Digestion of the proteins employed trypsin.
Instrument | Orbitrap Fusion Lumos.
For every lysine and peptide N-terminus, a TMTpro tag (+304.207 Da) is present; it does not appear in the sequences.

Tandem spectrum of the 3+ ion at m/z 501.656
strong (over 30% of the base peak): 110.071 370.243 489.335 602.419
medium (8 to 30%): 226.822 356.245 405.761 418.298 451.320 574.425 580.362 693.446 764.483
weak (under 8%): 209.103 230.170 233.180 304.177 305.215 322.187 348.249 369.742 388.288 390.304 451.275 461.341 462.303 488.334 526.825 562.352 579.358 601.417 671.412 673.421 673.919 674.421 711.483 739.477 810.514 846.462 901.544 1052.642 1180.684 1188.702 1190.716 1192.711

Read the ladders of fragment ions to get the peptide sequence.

The neutral mass of the precursor (m/z 501.656, 3+) is 1501.946 Da.

The y series goes from the C-terminus, and its starting value is water plus a proton (19.018):
y1 451.320: +432.302 = K(+304.21)
y2 580.362: +129.042 = E
y3 693.446: +113.084 = L/I
y4 764.483: +71.037 = A
y5 901.544: +137.061 = H
Going from the last y ion to the whole peptide (MH+): 601.41 = a gap that this step does not resolve

The b ladder begins at 1.007 (a proton) and is read from the N-terminus:
b1 418.298: +417.291 = L/I with the terminal +304.21
b2 489.335: +71.037 = A
b3 602.419: +113.084 = L/I
b4 739.477: +137.058 = H
b5 810.514: +71.037 = A
b7 1052.642: +242.128 = a gap that fits E + L/I (order open)
From the last b ion to the whole peptide (MH+ - H2O): 432.30 = K(+304.21)

LALHALEK matches; calculated mass 1501.948 Da. The steps do not tell L from I, so the letters chosen there are not shown by the ladders.

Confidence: 0.99
Ions assigned:
602.419 → b3
370.243 → b4^2
110.071 → imm. H
489.335 → b2
693.446 → y3
580.362 → y2
405.761 → b5^2
764.483 → y4
451.320 → y1
418.298 → b1
574.425 → a3
451.275 → y5^2
305.215 → intact tag
562.352 → y2-H2O
739.477 → b4
209.103 → int. HA
901.544 → y5
526.825 → b7^2
322.187 → int. ALH
810.514 → b5
390.304 → a1
462.303 → b6^2
461.341 → a2
711.483 → a4
1052.642 → b7